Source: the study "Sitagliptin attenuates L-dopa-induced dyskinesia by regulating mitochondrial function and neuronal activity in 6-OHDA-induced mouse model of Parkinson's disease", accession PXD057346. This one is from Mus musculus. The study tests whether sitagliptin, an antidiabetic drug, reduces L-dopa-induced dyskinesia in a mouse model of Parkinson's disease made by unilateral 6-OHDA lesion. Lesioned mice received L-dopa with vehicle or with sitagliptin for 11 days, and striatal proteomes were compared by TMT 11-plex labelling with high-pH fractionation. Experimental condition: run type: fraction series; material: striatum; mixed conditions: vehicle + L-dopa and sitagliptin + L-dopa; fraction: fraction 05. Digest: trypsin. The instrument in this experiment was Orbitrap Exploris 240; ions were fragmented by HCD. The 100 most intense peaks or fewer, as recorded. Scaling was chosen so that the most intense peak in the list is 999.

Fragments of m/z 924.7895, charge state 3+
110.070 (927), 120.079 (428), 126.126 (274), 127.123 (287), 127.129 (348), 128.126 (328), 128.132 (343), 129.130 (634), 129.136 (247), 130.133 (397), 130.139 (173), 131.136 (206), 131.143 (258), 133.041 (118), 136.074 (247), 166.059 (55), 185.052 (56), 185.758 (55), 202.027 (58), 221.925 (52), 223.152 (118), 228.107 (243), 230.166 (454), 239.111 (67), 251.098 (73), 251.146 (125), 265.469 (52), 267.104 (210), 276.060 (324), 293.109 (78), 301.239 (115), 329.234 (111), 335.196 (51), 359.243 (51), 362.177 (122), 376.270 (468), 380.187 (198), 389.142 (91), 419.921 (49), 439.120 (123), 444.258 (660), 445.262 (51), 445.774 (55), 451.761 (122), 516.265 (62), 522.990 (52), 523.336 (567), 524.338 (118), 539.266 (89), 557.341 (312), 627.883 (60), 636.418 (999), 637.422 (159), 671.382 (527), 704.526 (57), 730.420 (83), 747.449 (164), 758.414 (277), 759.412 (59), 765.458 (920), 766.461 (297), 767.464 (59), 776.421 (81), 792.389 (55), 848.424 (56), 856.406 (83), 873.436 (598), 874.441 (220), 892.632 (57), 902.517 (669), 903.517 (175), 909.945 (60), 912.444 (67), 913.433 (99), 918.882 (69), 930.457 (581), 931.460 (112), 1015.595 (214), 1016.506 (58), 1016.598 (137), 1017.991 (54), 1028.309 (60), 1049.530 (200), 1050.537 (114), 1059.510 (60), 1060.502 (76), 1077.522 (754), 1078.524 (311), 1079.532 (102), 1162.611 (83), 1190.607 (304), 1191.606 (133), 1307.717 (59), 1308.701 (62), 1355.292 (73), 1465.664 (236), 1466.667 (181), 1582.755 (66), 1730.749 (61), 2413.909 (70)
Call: [TMT6plex]-VDLNSN[Deamidated]GFIC[Carbamidomethyl]DYELHELFK[TMT6plex]
Confidence: confident
Mods: a TMT 6/10/11-plex tag on the N-terminus, deamidation on N6, carbamidomethylation on C10 and a TMT 6/10/11-plex tag on K19 | Precursor error: -15.0 ppm | Share of listed intensity explained: 91% | Cleavages seen: 16 of 18 | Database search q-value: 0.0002 | Protein match: Plastin-3 (Pls3, Q99K51) | Location: 24-42 | Taxon: Mus musculus | Precursor neutral mass: 2771.347 Da | Order not shown by the fragments: C10-D11, Y12-E13
Fragment matches:
* 636.418 = y3
* 110.070 = imm. H
* 765.458 = y4
* 1077.522 = b8
* 902.517 = y5
* 444.258 = b2
* 129.130 = reporter
* 873.436 = b6
* 930.457 = b7
* 523.336 = y2
* 671.382 = b4
* 376.270 = y1
* 230.166 = cleaved tag
* 120.079 = imm. F
* 130.133 = reporter
* 127.129 = reporter
* 128.132 = reporter
* 128.126 = reporter
* 276.060 = internal C[Carbamidomethyl]D
* 557.341 = b3
* 1078.524 = b8 13C
* 1190.607 = b9
* 766.461 = y4 13C
* 127.123 = reporter
* 758.414 = b5
* 126.126 = reporter
* 131.143 = reporter
* 129.136 = reporter
* 136.074 = imm. Y
* 1465.664 = b11
* 874.441 = b6 13C
* 1015.595 = y6
* 267.104 = internal HE
* 131.136 = reporter
* 1049.530 = a8
* 380.187 = internal ELH
* 1466.667 = b11 13C
* 903.517 = y5 13C
* 130.139 = reporter
* 747.449 = y4-18
* 637.422 = y3 13C
* 1016.598 = y6 13C
* 1191.606 = b9 13C
* 251.146 = internal LH
* 439.120 = internal C[Carbamidomethyl]DY
* 362.177 = internal ELH-18
* 451.761 = y5^2
* 223.152 = internal LH-28
* 524.338 = y2 13C
* 133.041 = imm. C(cam)
* 301.239 = a1
* 1050.537 = a8 13C
* 931.460 = b7 13C
* 329.234 = b1
* 1079.532 = b8 13C2
* 913.433 = b7-17
* 389.142 = internal IC[Carbamidomethyl]D
* 856.406 = b6-17
* 730.420 = a5
* 1162.611 = a9
* 293.109 = internal YE
* 1060.502 = b8-17
* 239.111 = internal HE-28
* 912.444 = b7-18
* 1582.755 = y10
* 1059.510 = b8-18
* 759.412 = b5 13C
* 767.464 = y4 13C2
* 848.424 = y11^2
* 359.243 = y1-17
* 445.262 = b2 13C